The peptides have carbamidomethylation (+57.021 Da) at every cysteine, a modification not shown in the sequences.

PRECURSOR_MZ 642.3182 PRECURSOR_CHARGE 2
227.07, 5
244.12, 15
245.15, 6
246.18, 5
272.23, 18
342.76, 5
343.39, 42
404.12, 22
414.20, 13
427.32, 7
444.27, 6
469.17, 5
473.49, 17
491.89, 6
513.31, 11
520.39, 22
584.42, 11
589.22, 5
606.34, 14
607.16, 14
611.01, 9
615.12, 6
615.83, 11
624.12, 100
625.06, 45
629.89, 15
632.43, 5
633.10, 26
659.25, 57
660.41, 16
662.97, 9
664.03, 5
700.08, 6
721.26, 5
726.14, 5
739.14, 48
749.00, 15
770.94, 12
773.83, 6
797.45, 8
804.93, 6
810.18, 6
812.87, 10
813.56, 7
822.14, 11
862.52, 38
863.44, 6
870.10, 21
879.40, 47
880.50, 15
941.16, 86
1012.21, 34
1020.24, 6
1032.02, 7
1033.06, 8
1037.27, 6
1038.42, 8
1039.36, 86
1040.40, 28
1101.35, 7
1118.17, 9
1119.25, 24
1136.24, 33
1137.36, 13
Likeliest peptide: [Acetyl]-GDNSAAAAAVAAPR (prob. 95%)
PTMs: acetylation on the N-terminus
Molecular formula: C52H86N18O20
Species: Oryza sativa
Observed mass: 1282.622 Da
Matched peaks: b11 941.16, b12 1012.21, prec-H2O++ 633.10, b10 870.10, y4 414.20, b9 770.94, y5 513.31, b7-H2O 611.01, y9 797.45, b8 700.08, y8 726.14

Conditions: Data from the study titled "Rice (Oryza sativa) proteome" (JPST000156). organism=Oryza sativa. Recorded for this sample: material: undifferentiated cultured cells; extract: tryptic digest; fraction: IEF fraction 1. Enzymatic digestion was performed using trypsin. The instrument used was LTQ Orbitrap. Expect fragment mass errors of up to 0.5 m/z.